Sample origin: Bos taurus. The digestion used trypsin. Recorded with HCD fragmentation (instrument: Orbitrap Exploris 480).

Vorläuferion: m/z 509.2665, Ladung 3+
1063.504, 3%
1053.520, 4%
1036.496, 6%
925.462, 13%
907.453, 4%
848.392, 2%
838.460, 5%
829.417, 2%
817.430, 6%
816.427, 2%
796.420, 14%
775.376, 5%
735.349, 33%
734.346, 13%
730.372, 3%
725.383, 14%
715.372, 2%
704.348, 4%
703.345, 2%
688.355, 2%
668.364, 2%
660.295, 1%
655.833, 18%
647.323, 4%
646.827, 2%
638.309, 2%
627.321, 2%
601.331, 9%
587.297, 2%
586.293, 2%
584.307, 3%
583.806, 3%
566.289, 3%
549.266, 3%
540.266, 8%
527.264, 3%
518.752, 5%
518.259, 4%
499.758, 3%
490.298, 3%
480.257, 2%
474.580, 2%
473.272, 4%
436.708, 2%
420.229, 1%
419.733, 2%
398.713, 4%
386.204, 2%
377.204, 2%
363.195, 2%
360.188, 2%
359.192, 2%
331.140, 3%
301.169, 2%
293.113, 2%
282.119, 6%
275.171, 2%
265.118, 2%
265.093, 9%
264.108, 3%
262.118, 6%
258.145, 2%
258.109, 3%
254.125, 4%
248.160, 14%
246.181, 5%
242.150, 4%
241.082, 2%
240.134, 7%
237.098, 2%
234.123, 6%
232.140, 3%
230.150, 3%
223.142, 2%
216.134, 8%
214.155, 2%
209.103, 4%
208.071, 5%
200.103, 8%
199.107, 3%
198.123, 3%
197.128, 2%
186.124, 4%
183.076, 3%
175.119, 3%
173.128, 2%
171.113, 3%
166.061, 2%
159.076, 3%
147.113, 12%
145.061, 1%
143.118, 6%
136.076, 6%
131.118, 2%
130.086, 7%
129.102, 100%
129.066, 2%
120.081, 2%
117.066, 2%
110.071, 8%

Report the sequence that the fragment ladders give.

In neutral form, the 3+ precursor at m/z 509.2665 has a mass of 1524.778 Da.

y series, read from the C-terminus, beginning at water plus a proton (19.018):
y1 147.113: +128.095 = K
y2 248.160: +101.047 = T
y3 377.204: +129.044 = E
y4 540.266: +163.062 = Y
y5 668.364: +128.098 = K
y6 725.383: +57.019 = G
y7 796.420: +71.037 = A
y8 925.462: +129.042 = E
y9 1053.520: +128.058 = Q
From the final y ion to the whole peptide (MH+): 472.26 = a gap, left open

Series: b; read from: N-terminus; start: a proton (1.007):
b2 216.134: +215.127 = a gap (could be K + S, in either order)
b4 360.188: +144.054 = a gap (could be G + S, in either order)
b5 473.272: +113.084 = L/I
b6 601.331: +128.059 = Q
b7 730.372: +129.041 = E

Sequence with mass gaps: <gap 215.127><gap 144.054>LQEAGKYETK. Read L as L or I.

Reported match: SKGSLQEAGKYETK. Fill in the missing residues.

215.127 = SK (calculated 215.127)
144.054 = GS (calculated 144.053)
Total: 1524.778 Da calculated, 1524.778 Da from the precursor.

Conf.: firm
Labelled peaks: 129.102 = y1-H2O | 655.833 = y12(2+) | 796.420 = y7 | 725.383 = y6 | 248.160 = y2 | 925.462 = y8 | 147.113 = y1 | 601.331 = b6 | 216.134 = b2 | 540.266 = y4 | 130.086 = y1-NH3 | 240.134 = int GSL-H2O | 136.076 = imm Y | 1036.496 = y9-NH3 | 518.752 = y9-NH3(2+) | 1053.520 = y9 | 907.453 = y8-H2O | 647.323 = y12-NH3(2+) | 518.259 = y9-H2O(2+) | 473.272 = b5 | 398.713 = y7(2+) | 584.307 = b6-NH3 | 230.150 = y2-H2O | 730.372 = b7 | 583.806 = y10(2+) | 527.264 = y9(2+) | 258.109 = int EAG | 199.107 = b2-NH3 | 198.123 = b2-H2O | 566.289 = b11-H2O(2+) | 646.827 = y12-H2O(2+) | 627.321 = y11(2+) | 301.169 = b6(2+) | 386.204 = int GSLQ | 668.364 = y5 | 359.192 = y3-H2O | 377.204 = y3 | 258.145 = int GSL | 363.195 = y6(2+) | 480.257 = y13(3+) | 360.188 = b4